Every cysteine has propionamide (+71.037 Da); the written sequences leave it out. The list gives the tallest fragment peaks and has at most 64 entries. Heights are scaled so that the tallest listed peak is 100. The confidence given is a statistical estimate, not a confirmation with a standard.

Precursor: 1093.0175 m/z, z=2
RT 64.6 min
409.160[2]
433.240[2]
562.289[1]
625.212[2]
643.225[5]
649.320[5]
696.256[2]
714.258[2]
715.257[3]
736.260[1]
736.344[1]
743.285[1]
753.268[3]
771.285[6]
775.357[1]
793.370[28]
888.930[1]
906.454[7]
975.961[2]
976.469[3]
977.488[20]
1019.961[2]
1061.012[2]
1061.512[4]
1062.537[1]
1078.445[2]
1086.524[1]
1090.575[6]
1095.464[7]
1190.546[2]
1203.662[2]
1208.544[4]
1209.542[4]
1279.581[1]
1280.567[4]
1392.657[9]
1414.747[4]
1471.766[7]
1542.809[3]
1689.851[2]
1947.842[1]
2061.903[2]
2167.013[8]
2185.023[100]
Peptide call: SFCSM[Oxidation]AGPNLIAIGSSESAQK
Match confidence: 99%
Close rivals: -
Mods: oxidation on M5; Calculated mass: 2184.0191 Da; Error: +0.6 ppm; Intensity explained: 92%; Bond coverage: 15 of 20; Protein match: N(G),N(G)-dimethylarginine dimethylaminohydrolase 1 (DDAH1, O94760); Protein's organism: Homo sapiens; Measured neutral mass: 2184.020 Da; Stretches of unproven order: S1-F2, P8-N9, S18-K21
Peak identities:
b3	409.160
y4	433.240
y5	562.289
b5-H2O	625.212
b5	643.225
y6	649.320
b6-H2O	696.256
b6	714.258
y7	736.344
a7	743.285
b7-H2O	753.268
b7	771.285
y8-H2O	775.357
y8	793.370
y18^2+	888.930
y9	906.454
y19^2+	975.961
y19^2+ 13C	976.469
y10	977.488
parent-CH4SO^2+	1061.012
parent-CH4SO^2+ 13C	1061.512
b10-NH3	1078.445
y11	1090.575
b10	1095.464
b11-H2O	1190.546
y12	1203.662
b11	1208.544
b11 13C	1209.542
b12	1279.581
b13	1392.657
y14	1414.747
y15	1471.766
y16	1542.809
y17	1689.851
parent	2185.023

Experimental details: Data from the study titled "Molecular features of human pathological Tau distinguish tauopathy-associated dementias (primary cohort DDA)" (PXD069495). Biological source: Homo sapiens. Experimental condition: material: cerebral cortex; clinical group: Alzheimer disease; extract: sarkosyl-insoluble fraction. The peptides result from digestion with trypsin. The spectra were recorded on timsTOF Pro.